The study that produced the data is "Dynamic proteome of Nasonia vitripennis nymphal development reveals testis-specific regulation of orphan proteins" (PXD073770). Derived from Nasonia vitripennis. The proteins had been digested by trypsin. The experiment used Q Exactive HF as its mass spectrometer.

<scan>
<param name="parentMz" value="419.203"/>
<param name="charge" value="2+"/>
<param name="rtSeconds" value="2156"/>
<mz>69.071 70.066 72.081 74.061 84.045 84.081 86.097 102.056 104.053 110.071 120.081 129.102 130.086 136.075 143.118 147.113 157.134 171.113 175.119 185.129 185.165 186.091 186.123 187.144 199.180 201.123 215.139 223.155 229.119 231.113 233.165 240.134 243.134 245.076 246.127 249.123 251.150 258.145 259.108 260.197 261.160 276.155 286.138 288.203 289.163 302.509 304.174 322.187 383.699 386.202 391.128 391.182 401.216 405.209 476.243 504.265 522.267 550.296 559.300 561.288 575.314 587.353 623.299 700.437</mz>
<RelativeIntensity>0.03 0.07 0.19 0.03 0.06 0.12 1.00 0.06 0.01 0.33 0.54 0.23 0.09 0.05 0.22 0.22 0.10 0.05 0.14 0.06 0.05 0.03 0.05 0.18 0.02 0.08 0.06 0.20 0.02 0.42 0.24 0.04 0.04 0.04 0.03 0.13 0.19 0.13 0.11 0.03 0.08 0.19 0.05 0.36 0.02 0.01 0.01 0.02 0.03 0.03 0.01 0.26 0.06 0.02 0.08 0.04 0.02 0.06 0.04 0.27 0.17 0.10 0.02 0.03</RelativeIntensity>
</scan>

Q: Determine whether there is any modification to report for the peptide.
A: No reportable modification.

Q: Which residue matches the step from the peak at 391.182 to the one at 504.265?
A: A residue mass of 113.084, that of leucine or isoleucine (L/I), matches the observed gap of 113.083.

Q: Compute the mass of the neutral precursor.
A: Using (m/z − 1.00728) × 2, the mass is 836.391 Da.

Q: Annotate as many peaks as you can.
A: 147.113 y1; 276.155 y2; 391.182 y3; 504.265 y4; 561.288 y5; 129.102 y1-H2O; 130.086 y1-NH3; 258.145 y2-H2O; 259.108 b2-H2O; 102.056 a1; 249.123 a2; 286.138 int. GID; 84.045 imm E-H2O; 84.081 imm K-NH3; 86.097 imm L/I; 120.081 imm F

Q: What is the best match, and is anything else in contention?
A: EFGIDEK (prob. 99%)

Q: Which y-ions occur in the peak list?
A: y1, y2, y3, y4 and y5.

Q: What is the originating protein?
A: Glucose-6-phosphate isomerase (100115189, A0A7M6UW58), residues 258 to 264.

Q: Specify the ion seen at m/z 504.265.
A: That's y4 at m/z 504.265, in other words the last 4 residues (IDEK), charge 1+.

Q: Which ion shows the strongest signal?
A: At m/z 86.097 the ion is imm L/I, which denotes the immonium ion of leucine or isoleucine.